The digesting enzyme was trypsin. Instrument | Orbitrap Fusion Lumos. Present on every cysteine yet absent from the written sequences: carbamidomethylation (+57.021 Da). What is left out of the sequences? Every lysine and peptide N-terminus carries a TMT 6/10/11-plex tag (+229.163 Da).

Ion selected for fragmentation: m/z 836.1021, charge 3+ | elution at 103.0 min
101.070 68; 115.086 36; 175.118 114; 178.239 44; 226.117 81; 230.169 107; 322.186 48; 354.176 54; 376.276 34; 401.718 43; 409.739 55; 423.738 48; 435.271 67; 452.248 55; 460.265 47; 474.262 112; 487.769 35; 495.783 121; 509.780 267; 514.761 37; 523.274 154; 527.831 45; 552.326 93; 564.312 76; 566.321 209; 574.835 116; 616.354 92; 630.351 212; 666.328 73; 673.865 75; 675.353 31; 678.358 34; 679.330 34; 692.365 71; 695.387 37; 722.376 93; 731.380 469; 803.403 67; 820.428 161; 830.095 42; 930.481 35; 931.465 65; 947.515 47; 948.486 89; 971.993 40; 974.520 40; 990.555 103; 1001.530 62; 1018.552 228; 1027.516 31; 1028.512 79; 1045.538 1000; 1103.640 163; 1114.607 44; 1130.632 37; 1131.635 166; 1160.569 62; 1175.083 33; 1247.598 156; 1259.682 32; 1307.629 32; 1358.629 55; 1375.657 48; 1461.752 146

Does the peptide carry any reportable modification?
No.

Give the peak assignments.
175.118	y(1)
322.186	y(2)
435.271	y(3)
564.312	y(4)
692.365	y(5)
820.428	y(6)
948.486	y(7)
1045.538	y(8)
523.274	y(8)(2+)
1160.569	y(9)
1247.598	y(10)
1375.657	y(11)
423.738	b(5)(2+)
947.515	b(6)
474.262	b(6)(2+)
1018.552	b(7)
509.780	b(7)(2+)
1131.635	b(8)
566.321	b(8)(2+)
630.351	b(9)(2+)
673.865	b(10)(2+)
1461.752	b(11)
731.380	b(11)(2+)
971.993	b(15)(2+)
803.403	y(6)-NH3
931.465	y(7)-NH3
1028.512	y(8)-NH3
514.761	y(8)-NH3(2+)
1358.629	y(11)-NH3
679.330	y(11)-H2O(2+)
930.481	b(6)-NH3
1001.530	b(7)-NH3
1114.607	b(8)-NH3
722.376	b(11)-H2O(2+)
990.555	a(7)
1103.640	a(8)
830.095	precursor-H2O(3+)
226.117	internal PQ
354.176	internal PQQ
101.070	imm. Q
230.169	cleaved tag

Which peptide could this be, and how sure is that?
VRETMTALQSDPQQQELFR
Match confidence: almost certain

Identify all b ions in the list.
b5, b6, b7, b8, b9, b10, b11 and b15.